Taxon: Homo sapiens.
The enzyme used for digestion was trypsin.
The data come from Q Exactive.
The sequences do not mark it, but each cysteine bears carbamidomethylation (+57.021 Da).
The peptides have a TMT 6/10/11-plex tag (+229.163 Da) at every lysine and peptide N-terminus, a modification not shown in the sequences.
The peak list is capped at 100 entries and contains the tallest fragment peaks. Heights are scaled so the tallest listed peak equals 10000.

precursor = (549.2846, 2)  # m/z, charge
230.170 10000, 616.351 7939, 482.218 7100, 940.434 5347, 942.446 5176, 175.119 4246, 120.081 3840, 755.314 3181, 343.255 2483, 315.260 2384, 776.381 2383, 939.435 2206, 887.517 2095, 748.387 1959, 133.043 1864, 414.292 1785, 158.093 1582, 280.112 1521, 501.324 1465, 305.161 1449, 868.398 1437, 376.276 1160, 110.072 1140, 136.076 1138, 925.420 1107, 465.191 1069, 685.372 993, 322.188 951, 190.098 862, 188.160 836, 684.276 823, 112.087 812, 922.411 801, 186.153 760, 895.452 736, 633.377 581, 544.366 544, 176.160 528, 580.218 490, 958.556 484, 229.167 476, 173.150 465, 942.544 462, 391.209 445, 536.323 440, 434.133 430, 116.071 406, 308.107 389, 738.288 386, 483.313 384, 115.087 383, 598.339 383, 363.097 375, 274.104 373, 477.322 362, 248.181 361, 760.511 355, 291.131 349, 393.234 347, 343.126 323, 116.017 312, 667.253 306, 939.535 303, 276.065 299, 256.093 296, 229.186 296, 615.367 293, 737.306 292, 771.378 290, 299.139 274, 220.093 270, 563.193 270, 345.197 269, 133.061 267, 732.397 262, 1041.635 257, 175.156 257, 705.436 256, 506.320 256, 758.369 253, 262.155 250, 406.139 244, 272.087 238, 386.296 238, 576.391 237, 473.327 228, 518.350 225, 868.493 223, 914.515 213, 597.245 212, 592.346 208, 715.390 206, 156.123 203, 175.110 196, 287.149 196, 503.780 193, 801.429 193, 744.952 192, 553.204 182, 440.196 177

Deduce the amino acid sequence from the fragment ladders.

Precursor m/z 549.2846 at 2+ works out to 1096.555 Da neutral mass.

y ladder, starting at 19.018 for water plus a proton, read from the C-terminus:
y1 175.119: +156.101 = R
y2 322.188: +147.069 = F
y3 482.218: +160.030 = C(+57.02)
y4 597.245: +115.027 = D
y5 684.276: +87.031 = S
y6 755.314: +71.038 = A
Delta (MH+ - last y): 342.25 = L/I with the terminal +229.16

b ladder from the N-terminus, baseline proton = 1.007:
b1 343.255: +342.248 = L/I with the terminal +229.16
b2 414.292: +71.037 = A
b3 501.324: +87.032 = S
b4 616.351: +115.027 = D
b5 776.381: +160.030 = C(+57.02)
Taking water and the last b ion from MH+ leaves 303.17 = a mass that would fit F + R

Assigned peptide IASDCFR, theoretical mass 1096.554 Da. These steps cannot tell L from I.

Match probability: 99%
Labelled peaks:
  230.170 tag ion
  616.351 b4
  482.218 y3
  175.119 y1
  120.081 F immonium
  755.314 y6
  343.255 b1
  315.260 a1
  776.381 b5
  748.387 a5
  133.043 C(cam) immonium
  414.292 b2
  158.093 y1-NH3
  280.112 internal-CF-CO
  501.324 b3
  305.161 y2-NH3
  465.191 y3-NH3
  322.188 y2
  684.276 y5
  112.087 R-NH3 immonium
  580.218 y4-NH3
  434.133 internal-ASDC
  308.107 internal-CF
  738.288 y6-NH3
  483.313 b3-H2O
  598.339 b4-H2O
  363.097 internal-SDC
  274.104 internal-ASD
  667.253 y5-NH3
  276.065 internal-DC
  256.093 internal-ASD-H2O
  737.306 y6-H2O
  758.369 b5-H2O
  386.296 a2
  473.327 a3
  597.245 y4